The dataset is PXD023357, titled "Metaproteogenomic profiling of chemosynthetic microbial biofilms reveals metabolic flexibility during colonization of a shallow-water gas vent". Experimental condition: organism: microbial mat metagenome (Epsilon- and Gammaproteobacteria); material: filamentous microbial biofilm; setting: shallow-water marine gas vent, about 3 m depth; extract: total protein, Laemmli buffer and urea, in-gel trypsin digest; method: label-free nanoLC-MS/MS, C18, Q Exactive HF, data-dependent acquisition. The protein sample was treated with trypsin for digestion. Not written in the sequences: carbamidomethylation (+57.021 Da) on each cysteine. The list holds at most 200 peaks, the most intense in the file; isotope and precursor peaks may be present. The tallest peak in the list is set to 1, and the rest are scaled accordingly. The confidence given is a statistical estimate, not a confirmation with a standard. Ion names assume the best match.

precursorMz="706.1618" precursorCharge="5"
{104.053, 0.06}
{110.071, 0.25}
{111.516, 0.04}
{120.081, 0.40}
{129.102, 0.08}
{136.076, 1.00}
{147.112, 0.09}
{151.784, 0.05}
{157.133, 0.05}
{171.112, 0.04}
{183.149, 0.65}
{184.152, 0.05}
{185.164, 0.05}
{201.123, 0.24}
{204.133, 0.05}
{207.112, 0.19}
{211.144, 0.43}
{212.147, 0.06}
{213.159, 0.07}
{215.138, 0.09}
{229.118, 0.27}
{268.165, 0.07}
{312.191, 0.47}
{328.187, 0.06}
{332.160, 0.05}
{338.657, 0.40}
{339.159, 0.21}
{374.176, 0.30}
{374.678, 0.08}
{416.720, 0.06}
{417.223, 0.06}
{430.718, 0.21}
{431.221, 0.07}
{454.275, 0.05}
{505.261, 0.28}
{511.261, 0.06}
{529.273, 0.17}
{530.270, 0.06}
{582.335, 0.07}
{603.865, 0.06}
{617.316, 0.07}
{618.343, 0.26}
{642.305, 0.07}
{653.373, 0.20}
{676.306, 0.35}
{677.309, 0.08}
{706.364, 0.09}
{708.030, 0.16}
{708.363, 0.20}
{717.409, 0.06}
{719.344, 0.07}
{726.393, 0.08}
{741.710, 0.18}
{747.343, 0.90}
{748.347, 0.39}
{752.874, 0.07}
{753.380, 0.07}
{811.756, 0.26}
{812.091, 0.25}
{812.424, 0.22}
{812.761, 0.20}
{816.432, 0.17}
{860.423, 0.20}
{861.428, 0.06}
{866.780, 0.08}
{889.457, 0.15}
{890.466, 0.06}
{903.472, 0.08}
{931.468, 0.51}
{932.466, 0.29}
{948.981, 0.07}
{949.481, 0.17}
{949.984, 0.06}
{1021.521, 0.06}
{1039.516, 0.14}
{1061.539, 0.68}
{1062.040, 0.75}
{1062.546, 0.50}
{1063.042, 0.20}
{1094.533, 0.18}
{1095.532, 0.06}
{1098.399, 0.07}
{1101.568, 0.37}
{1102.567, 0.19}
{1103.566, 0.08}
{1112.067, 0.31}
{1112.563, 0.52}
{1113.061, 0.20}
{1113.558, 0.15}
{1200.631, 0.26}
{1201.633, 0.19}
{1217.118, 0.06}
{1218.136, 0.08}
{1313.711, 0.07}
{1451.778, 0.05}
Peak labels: {"147.112": "y1 +K", "454.275": "y4 +GHI", "582.335": "y5 +Q", "653.373": "y6 +A", "816.432": "y7 +Y", "1101.568": "y10 +GDI", "1200.631": "y11 +V", "1313.711": "y12 +L", "948.981": "y17++", "1061.539": "y19++ +PQ", "708.030": "y19+++", "1112.067": "y20++ +T", "741.710": "y20+++", "1217.118": "y22++ +PI", "811.756": "y22+++", "529.273": "b5", "676.306": "b6 +M[Oxidation]", "338.657": "b6++", "747.343": "b7 +A", "374.176": "b7++", "860.423": "b8 +I", "430.718": "b8++", "931.468": "b9 +A", "1094.533": "b10 +Y", "129.102": "y1-H2O", "511.261": "b5-H2O", "719.344": "a7", "903.472": "a9", "183.149": "int PI-CO", "185.164": "int LV-CO", "201.123": "int EV-CO", "211.144": "int PI", "213.159": "int LV", "215.138": "int IT", "229.118": "int EV", "312.191": "int PIT", "332.160": "int AYP", "104.053": "imm M", "110.071": "imm H", "136.076": "imm Y", "184.152": "int PI-CO iso1", "212.147": "int PI iso1", "339.159": "b6++ iso1", "374.678": "b7++ iso1", "431.221": "b8++ iso1", "677.309": "b6 iso1", "708.363": "y19+++ iso1", "748.347": "b7 iso1", "812.091": "y22+++ iso1", "812.424": "y22+++ iso2", "812.761": "y22+++ iso3", "861.428": "b8 iso1", "932.466": "b9 iso1", "1062.040": "y19++ iso1", "1062.546": "y19++ iso2", "1063.042": "y19++ iso3", "1095.532": "b10 iso1", "1102.567": "y10 iso1", "1103.566": "y10 iso2", "1112.563": "y20++ iso1", "1113.061": "y20++ iso2", "1113.558": "y20++ iso3", "1201.633": "y11 iso1"}
Top candidate: RASVDM[Oxidation]AIAYPITPQSEVMHLVGDIYAQGHIK
Match probability: 99%
Alternative assignments: none close
Chemical formula: C156H248N42O47S2
Cleavages seen: 17 of 31
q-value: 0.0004
Precursor neutral mass: 3525.773 Da
Residues the ladder does not order: R1-D5, P11-I12, P14-Q15, S16-H20, G23-I25, G29-I31